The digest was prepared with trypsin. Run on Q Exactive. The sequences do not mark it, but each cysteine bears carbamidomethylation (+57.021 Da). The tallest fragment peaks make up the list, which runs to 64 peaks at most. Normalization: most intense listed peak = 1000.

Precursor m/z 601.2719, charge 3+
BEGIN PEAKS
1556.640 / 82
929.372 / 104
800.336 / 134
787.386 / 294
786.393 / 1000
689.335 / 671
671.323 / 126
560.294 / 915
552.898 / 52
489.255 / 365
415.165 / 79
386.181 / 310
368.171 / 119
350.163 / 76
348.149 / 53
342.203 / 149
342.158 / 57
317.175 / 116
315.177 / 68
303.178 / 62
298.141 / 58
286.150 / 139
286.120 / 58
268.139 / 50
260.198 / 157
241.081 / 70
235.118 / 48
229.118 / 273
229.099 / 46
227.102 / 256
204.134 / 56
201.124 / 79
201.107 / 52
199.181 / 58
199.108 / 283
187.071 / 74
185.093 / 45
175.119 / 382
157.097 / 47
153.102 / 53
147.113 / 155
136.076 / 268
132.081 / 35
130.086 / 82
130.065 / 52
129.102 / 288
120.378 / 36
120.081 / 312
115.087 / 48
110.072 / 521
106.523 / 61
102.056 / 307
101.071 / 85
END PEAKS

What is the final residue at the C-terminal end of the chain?
R, arginine.

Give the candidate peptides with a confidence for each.
FTHPMGEESPEAWQR, 0.99

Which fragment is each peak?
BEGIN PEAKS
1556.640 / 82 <unassigned>
929.372 / 104 <b8>
800.336 / 134 <b7>
787.386 / 294 <unassigned>
786.393 / 1000 <y6>
689.335 / 671 <y5>
671.323 / 126 <y5-H2O>
560.294 / 915 <y4>
552.898 / 52 <unassigned>
489.255 / 365 <y3>
415.165 / 79 <internal-PMGE>
386.181 / 310 <b3>
368.171 / 119 <b3-H2O>
350.163 / 76 <unassigned>
348.149 / 53 <unassigned>
342.203 / 149 <unassigned>
342.158 / 57 <unassigned>
317.175 / 116 <unassigned>
315.177 / 68 <unassigned>
303.178 / 62 <y2>
298.141 / 58 <internal-PEA>
286.150 / 139 <y2-NH3>
286.120 / 58 <internal-PMG>
268.139 / 50 <unassigned>
260.198 / 157 <unassigned>
241.081 / 70 <unassigned>
235.118 / 48 <internal-HP>
229.118 / 273 <unassigned>
229.099 / 46 <internal-PM>
227.102 / 256 <internal-PE>
204.134 / 56 <unassigned>
201.124 / 79 <unassigned>
201.107 / 52 <internal-PM-CO>
199.181 / 58 <unassigned>
199.108 / 283 <internal-PE-CO>
187.071 / 74 <internal-GE>
185.093 / 45 <internal-SP>
175.119 / 382 <y1>
157.097 / 47 <internal-SP-CO>
153.102 / 53 <unassigned>
147.113 / 155 <unassigned>
136.076 / 268 <unassigned>
132.081 / 35 <unassigned>
130.086 / 82 <unassigned>
130.065 / 52 <unassigned>
129.102 / 288 <unassigned>
120.378 / 36 <unassigned>
120.081 / 312 <imm F>
115.087 / 48 <unassigned>
110.072 / 521 <imm H>
106.523 / 61 <unassigned>
102.056 / 307 <imm E>
101.071 / 85 <imm Q>
END PEAKS